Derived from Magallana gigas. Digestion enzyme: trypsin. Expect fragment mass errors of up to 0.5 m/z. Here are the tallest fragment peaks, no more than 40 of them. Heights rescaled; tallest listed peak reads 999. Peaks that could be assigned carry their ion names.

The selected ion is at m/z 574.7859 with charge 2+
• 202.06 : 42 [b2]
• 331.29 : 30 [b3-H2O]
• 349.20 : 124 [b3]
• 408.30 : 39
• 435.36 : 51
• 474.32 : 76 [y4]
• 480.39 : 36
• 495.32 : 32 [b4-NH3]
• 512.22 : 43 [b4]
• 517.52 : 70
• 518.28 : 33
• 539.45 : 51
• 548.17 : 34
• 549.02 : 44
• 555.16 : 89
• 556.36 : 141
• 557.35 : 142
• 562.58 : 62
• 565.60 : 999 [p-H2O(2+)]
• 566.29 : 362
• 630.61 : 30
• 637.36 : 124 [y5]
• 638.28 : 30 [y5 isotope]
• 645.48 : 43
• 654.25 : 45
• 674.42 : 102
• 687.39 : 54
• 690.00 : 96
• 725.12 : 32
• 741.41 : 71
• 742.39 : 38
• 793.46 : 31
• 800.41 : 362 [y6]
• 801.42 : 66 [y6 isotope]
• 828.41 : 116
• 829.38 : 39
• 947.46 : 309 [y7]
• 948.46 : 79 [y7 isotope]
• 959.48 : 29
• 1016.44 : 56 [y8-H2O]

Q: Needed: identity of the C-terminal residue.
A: That is lysine (K).

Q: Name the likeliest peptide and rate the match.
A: NSFYYDVLK [99%]